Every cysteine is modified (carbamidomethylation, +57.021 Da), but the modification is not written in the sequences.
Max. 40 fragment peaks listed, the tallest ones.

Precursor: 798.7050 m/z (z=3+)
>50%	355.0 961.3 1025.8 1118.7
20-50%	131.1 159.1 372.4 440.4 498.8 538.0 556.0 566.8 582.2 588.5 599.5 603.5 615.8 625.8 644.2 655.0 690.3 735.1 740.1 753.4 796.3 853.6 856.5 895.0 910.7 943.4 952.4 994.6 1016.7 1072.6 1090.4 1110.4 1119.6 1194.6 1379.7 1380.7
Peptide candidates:
  SAGEETNNLVANHNSPNGVNAER | 0.99
PTMs: none
Molecular formula: C95H152N34O39
Calculated monoisotopic mass: 2393.0956 Da
Explained intensity: 61%
Bonds covered: 15 of 22
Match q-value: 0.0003
Precursor neutral mass: 2393.093 Da
Interpreted peaks: {"1118.7": "y21^2+", "961.3": "y18^2+", "1025.8": "y19^2+", "853.6": "y16^2+", "690.3": "y13^2+", "159.1": "b2", "1379.7": "y13", "796.3": "y15^2+", "1380.7": "y13 isotope", "655.0": "y12^2+", "131.1": "a2", "1090.4": "y20^2+", "740.1": "y14^2+", "1110.4": "b22^2+", "910.7": "y17^2+", "588.5": "y5", "1194.6": "y11", "952.4": "y18-18^2+ or y18-17^2+", "943.4": "y9", "1016.7": "y19-18^2+", "856.5": "y8", "895.0": "b18-18^2+"}

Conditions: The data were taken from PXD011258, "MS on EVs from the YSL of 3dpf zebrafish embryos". The sample analysed here came from Danio rerio. Sample conditions: material: extracellular vesicles. Protease used: trypsin. The mass spectrometer used was LTQ Orbitrap, with HCD as the fragmentation method. Expect fragment mass errors of up to 0.5 m/z.